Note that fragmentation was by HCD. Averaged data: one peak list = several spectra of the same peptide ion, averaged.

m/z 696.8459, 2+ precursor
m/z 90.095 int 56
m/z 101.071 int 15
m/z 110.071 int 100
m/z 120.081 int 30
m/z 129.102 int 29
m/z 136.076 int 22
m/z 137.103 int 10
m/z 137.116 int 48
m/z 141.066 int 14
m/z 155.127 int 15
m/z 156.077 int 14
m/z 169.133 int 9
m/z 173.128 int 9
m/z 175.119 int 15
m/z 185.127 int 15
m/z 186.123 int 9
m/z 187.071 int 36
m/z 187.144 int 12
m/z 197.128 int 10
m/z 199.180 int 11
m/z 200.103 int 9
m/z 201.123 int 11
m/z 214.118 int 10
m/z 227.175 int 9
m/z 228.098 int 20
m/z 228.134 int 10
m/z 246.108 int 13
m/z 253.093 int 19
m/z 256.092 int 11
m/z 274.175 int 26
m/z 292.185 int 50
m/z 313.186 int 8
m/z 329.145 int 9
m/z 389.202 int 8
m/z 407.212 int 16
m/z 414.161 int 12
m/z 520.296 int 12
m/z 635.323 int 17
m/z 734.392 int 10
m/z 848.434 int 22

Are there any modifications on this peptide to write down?
Yes, the peptide bears a heavy SILAC label on K13.

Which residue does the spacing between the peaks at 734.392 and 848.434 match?
Taking the difference yields 114.042, in agreement with asparagine (N), residue mass 114.043.

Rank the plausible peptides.
DASGTINVDIDHK(+8)
Match confidence: high, 99%

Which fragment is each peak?
H immonium: 110.071
y2: 292.185
y1-H2O: 137.116
b2: 187.071
y2-H2O: 274.175
y7: 848.434
int. DH: 253.093
y5: 635.323
y3: 407.212
y1: 155.127
a3: 246.108
b5-H2O: 414.161
y4: 520.296
b3-H2O: 256.092
int. NV: 214.118
y6: 734.392
int. IN: 228.134
int. NV-CO: 186.123
int. NVD: 329.145
y3-H2O: 389.202

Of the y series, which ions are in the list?
y1, y2, y3, y4, y5, y6 and y7.

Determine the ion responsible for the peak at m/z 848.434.
The signal at m/z 848.434 is annotated y7: the last 7 residues (NVDIDHK), charge 1+.